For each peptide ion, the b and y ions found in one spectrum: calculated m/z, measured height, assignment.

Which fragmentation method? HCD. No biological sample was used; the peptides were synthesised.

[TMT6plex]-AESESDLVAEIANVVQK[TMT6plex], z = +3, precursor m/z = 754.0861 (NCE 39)
376.276 54 y1
430.250 6 b2
504.334 65 y2
603.403 78 y3
646.325 8 b4
702.471 11 y4
816.514 30 y5
848.383 100 b6
887.551 23 y6
961.468 88 b7
1000.635 6 y7
1060.536 34 b8
1131.573 13 b9
1260.616 27 b10

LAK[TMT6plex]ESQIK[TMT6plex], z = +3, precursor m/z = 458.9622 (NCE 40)
185.128 13 b2
271.697 4 b3(2+)
376.276 100 y1
489.360 51 y2
542.386 15 b3
595.879 8 y6(2+)
617.418 13 y3
631.398 6 y7(2+)
671.429 7 b4
704.450 12 y4
758.461 4 b5
833.493 3 y5
886.520 2 b6

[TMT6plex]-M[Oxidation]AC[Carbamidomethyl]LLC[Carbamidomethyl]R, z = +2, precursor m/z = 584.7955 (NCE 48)
175.119 100 y1
335.150 20 y2
377.206 10 b1
448.234 17 y3
561.318 17 y4
608.273 10 b3
721.348 10 y5
792.385 26 y6
834.442 1 b5

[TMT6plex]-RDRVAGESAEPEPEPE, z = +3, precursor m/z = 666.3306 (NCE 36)
148.060 2 y1
245.113 100 y2
386.271 2 b1
471.209 2 y4
501.298 4 b2
507.288 3 b7(2+)
550.804 1 b8(2+)
586.323 3 b9(2+)
650.844 20 b10(2+)
699.370 3 b11(2+)
763.892 22 b12(2+)
812.418 3 b13(2+)
876.939 12 b14(2+)

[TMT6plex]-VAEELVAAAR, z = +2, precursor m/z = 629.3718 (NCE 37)
175.119 80 y1
246.156 7 y2
317.193 8 y3
329.239 54 b1
388.230 12 y4
400.276 20 b2
487.299 10 y5
529.318 26 b3
600.383 31 y6
658.361 77 b4
729.425 29 y7
771.445 100 b5
858.468 22 y8
870.513 44 b6
929.505 85 y9
941.551 36 b7
1012.588 20 b8

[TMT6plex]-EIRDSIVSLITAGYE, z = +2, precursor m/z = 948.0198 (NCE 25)
148.060 4 y1
311.124 17 y2
359.213 7 b1
368.145 10 y3
439.182 10 y4
472.297 1 b2
521.808 4 b7(2+)
540.230 23 y5
565.324 3 b8(2+)
621.866 25 b9(2+)
653.314 7 y6
678.408 48 b10(2+)
728.932 52 b11(2+)
743.425 16 b4
764.451 74 b12(2+)
766.398 2 y7
792.962 100 b13(2+)
830.457 2 b5
853.430 4 y8
874.493 97 b14(2+)
943.541 5 b6
952.499 1 y9
1042.609 10 b7
1129.641 3 b8
1152.615 2 y11
1242.725 6 b9
1355.810 14 b10
1456.857 3 b11
1527.894 2 b12

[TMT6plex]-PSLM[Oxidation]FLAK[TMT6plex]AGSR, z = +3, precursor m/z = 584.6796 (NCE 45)
175.119 100 y1
262.151 8 y2
319.172 16 y3
327.223 3 b1
374.237 5 y5(2+)
390.210 31 y4
409.756 11 y6(2+)
414.255 80 b2
466.298 10 y7(2+)
527.339 92 b3
539.832 25 y8(2+)
674.374 18 b4
681.915 10 b8(2+)
713.408 5 y11(2+)
747.467 18 y5
789.460 3 b11(2+)
818.505 39 y6
821.443 7 b5
931.589 28 y7
1005.564 13 b7
1078.657 31 y8
1338.776 3 y10
1362.822 18 b8

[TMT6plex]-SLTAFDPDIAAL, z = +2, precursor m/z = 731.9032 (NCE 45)
132.102 13 y1
203.139 9 y2
317.202 32 b1
430.286 33 b2
531.334 60 b3
602.371 75 b4
749.440 21 b5
864.466 100 b6
1076.546 26 b8

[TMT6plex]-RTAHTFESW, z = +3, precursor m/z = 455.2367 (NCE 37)
205.097 82 y1
244.163 6 b2(2+)
279.682 6 b3(2+)
292.129 39 y2
348.211 90 b4(2+)
386.271 9 b1
398.735 76 b5(2+)
472.269 81 b6(2+)
487.319 6 b2
536.790 100 b7(2+)
558.356 19 b3
580.307 15 b8(2+)
695.415 27 b4
796.463 10 b5

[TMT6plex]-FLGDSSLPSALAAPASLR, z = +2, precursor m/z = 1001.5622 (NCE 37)
175.119 39 y1
288.203 5 y2
375.235 6 y3
377.239 100 b1
446.272 2 y4
490.323 38 b2
527.306 5 y11(2+)
543.325 32 y5
547.344 14 b3
614.362 14 y6
662.371 83 b4
685.399 13 y7
749.403 17 b5
798.483 8 y8
836.435 40 b6
869.520 6 y9
949.519 44 b7
956.552 6 y10
1053.605 59 y11
1133.604 4 b9
1166.689 9 y12
1204.641 7 b10
1253.721 8 y13
1317.725 6 b11
1340.753 41 y14
1388.762 6 b12
1455.780 4 y15
1459.799 4 b13
1512.802 14 y16
1625.886 8 y17

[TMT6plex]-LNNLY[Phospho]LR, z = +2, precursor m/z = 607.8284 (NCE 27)
175.119 100 y1
288.203 13 y2
343.254 53 b1
457.297 18 b2
531.233 10 y3
571.340 29 b3
644.317 12 y4
684.424 47 b4
758.360 16 y5
872.403 35 y6
927.454 38 b5
1040.538 39 b6

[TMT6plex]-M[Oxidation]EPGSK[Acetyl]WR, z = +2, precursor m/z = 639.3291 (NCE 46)
175.119 100 y1
361.198 17 y2
377.206 8 b1
386.709 2 y6(2+)
506.248 7 b2
531.304 12 y3
618.336 7 y4
660.322 2 b4
675.357 8 y5
747.354 2 b5
772.410 90 y6
901.453 14 y7